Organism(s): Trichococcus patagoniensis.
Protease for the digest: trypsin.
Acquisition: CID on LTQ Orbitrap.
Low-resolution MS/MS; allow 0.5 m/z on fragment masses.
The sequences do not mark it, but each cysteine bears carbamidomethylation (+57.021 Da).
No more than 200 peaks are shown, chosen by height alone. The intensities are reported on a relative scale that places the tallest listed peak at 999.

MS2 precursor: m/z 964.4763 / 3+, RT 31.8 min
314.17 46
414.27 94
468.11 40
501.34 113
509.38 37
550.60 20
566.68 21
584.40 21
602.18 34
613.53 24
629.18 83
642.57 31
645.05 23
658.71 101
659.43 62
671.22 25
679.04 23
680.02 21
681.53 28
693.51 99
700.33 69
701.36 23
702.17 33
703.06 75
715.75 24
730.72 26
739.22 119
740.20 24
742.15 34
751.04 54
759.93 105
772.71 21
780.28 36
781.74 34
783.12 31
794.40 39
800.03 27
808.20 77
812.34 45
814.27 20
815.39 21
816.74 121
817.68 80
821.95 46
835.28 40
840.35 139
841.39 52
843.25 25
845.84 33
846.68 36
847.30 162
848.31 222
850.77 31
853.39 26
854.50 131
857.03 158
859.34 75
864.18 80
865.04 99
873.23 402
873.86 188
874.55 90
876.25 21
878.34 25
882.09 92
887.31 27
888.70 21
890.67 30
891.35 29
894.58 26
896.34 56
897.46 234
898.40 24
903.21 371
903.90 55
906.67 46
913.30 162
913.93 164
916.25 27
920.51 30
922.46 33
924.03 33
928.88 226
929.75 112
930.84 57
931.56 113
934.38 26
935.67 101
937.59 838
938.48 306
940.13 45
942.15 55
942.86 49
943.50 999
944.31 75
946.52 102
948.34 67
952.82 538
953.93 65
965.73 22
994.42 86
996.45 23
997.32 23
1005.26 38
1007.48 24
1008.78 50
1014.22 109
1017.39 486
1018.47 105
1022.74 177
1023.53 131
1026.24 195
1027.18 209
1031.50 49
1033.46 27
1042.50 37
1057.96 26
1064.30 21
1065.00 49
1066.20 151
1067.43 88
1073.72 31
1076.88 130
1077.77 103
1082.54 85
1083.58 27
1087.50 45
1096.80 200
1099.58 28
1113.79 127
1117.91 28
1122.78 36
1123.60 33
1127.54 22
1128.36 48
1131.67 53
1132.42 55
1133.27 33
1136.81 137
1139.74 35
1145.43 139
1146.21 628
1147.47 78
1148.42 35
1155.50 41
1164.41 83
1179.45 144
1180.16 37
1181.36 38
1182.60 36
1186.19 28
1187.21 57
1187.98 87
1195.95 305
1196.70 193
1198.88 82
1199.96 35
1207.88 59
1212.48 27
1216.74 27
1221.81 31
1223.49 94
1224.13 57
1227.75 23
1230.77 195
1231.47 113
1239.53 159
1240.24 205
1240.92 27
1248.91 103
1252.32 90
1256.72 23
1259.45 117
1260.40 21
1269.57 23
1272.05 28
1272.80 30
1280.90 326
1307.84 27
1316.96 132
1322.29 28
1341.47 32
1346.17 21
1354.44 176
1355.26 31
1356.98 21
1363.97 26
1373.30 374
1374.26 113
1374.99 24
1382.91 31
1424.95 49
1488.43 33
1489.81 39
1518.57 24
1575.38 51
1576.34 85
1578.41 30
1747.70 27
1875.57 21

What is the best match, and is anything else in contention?
SPFGGGVHTPELHSDNLEGLM(+15.99)AQSPGLK (confidence 99%)

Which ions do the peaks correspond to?
937.59  b18++
1146.21  y11
1017.39  y10
873.23  b17++
1373.30  b27++ or y13
903.21  y26+++
1280.90  y25++
1195.95  b23++
928.88  b18-H2O++
1096.80  b21++
1026.24  y19++
1022.74  b20++
1354.44  y26++
913.30  y17++
847.30  y8
1239.53  b24++
857.03  y16++
1066.20  b11
1179.45  b12
840.35  b9
1145.43  y21++
1316.96  b26++
1076.88  y20++
816.74  b16++
739.22  b8
1259.45  y12
501.34  y5
1018.47  y10 isotope
759.93  b15++
658.71  b13++
1223.49  y23++
414.27  y4
1252.32  y24++
629.18  y6
864.18  b17-H2O++
700.33  y7
841.39  b9 isotope
602.18  b7
1488.43  y14
1518.57  b15
740.20  b8 isotope
701.36  y7 isotope
1260.40  y12 isotope

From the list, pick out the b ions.
b7, b8, b9, b11, b12, b13, b15, b16, b17, b18, b20, b21, b23, b24 and b26.